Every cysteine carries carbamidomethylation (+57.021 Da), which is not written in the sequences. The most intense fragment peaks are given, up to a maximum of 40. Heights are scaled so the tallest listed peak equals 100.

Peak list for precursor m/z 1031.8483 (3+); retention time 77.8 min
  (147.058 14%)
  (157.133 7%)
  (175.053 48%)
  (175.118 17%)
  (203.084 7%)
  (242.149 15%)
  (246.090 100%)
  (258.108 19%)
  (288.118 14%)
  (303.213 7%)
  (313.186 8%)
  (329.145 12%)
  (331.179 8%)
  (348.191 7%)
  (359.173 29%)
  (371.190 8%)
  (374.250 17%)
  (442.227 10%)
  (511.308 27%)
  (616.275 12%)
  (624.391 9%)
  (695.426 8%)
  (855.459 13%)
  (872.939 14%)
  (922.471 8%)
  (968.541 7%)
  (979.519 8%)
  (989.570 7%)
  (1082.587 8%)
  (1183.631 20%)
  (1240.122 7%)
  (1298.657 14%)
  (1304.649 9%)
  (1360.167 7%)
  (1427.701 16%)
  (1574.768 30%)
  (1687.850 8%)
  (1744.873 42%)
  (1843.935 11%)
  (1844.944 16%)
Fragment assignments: 175.118 [y1] | 303.213 [y2] | 374.250 [y3] | 511.308 [y4] | 624.391 [y5] | 695.426 [y6] | 855.459 [y7] | 968.541 [y8] | 1082.587 [y9] | 1183.631 [y10] | 1298.657 [y11] | 1427.701 [y12] | 1574.768 [y13] | 1687.850 [y14] | 1744.873 [y15] | 872.939 [y15^2] | 1843.935 [y16] | 922.471 [y16^2] | 175.053 [b1] | 246.090 [b2] | 359.173 [b3] | 616.275 [b5] | 147.058 [a1] | 331.179 [a3] | 242.149 [internal-LQ] | 258.108 [internal-QE] | 288.118 [internal-EAS] | 313.186 [internal-ALQ] | 329.145 [internal-QEA] | 348.191 [internal-AYL] | 371.190 [internal-LQE] | 442.227 [internal-ALQE] | 1844.944 [y16 isotope]
Top hit: [Carbamyl]-MALQEASEAYLVGLFEDTNLCAIHAKR
Match probability: 99%
Modified residues: carbamylation on the N-terminus
Elemental formula: C134H213N37O43S2
Theoretical neutral mass: 3092.5059 Da
Share of listed intensity explained: 92%
Cleavages seen: 20 of 26
Taxon: Homo sapiens
Stretches of unproven order: Q4-E5, A6-L11

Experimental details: Source species: Homo sapiens. Experimental condition: clinical group: histologically normal; time: fetal; material: testis; extract: basic reversed-phase peptide fractionation; method: basic reversed-phase fractionation, LTQ Orbitrap Elite; fraction: 21. The data were collected using HCD fragmentation.